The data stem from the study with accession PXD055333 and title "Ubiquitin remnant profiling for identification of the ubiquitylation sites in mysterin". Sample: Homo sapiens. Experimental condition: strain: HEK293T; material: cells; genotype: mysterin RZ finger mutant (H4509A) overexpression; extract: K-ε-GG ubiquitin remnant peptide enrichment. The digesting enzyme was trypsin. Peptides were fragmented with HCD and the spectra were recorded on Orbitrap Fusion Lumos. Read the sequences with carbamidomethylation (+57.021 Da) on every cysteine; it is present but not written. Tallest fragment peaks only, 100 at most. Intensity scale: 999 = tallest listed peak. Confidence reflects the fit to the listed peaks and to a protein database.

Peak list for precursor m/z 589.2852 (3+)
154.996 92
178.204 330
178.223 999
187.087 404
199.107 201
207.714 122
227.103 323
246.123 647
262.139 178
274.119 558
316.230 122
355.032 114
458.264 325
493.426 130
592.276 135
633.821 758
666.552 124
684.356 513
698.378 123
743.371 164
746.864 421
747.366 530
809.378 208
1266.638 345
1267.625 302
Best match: SWPEPDQK(gg)PEPVDK
Assignment confidence: 90%
Molecular formula: C78H116N20O27
Calculated monoisotopic mass: 1764.8319 Da
Precursor error: +1.1 ppm
Explained intensity: 61%
Source protein: Ubiquitin-like protein 7 (UBL7, Q96S82)
Position in protein: 93-106
Species: Homo sapiens
Order not fixed by the main ion series: S1-W2, P3-E4, P5-K8, P9-E10, P11-V12, D13-K14
Peak assignments: 199.107 (int. PE-CO) | 227.103 (int. PE) | 246.123 (a2+) | 262.139 (y2+) | 274.119 (b2+) | 458.264 (y4+) | 633.821 (y10++) | 684.356 (y6+) | 746.864 (y12++) | 747.366 (y12++ isotope) | 809.378 (int. PEPDQK(gg)) | 1266.638 (y10+)